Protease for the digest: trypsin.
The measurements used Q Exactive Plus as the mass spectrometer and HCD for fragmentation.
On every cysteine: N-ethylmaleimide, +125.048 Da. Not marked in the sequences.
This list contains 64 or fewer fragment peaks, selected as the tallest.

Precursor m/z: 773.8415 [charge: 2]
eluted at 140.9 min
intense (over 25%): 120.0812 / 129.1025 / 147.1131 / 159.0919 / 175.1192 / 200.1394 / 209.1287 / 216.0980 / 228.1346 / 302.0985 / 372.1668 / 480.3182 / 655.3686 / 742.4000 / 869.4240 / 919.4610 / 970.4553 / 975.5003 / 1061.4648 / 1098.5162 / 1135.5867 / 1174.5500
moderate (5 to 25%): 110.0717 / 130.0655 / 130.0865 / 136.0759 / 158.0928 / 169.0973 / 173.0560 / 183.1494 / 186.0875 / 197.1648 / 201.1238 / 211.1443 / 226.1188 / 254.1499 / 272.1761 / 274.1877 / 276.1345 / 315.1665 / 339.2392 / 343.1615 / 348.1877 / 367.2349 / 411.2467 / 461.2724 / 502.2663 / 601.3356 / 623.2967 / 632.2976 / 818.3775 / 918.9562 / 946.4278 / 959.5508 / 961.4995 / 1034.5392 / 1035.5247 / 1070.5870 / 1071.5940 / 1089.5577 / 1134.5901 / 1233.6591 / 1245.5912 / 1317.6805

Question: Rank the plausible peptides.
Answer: DGEFQCSPFHVR
Confidence: 99%
Alternatives: nothing close

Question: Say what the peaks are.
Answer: y1+ +R (175.1192), y2+ +V (274.1877), y3+ +H (411.2467), y5+ +PF (655.3686), y6+ +S (742.4000), y7+ +C (970.4553), y8+ +Q (1098.5162), y9+ +F (1245.5912), y9++ (623.2967), b2+ +DG (173.0560), b3+ +E (302.0985), y1-NH3+ (158.0928), immonium H (110.0717), immonium F (120.0812)
Another precursor seems to contribute: SQVVVQNFEASLAR/2 at m/z 774.41, with b2+ (216.0980), b3+ (315.1665), y9+ (1035.5247), y10+ (1134.5901), y11+ (1233.6591)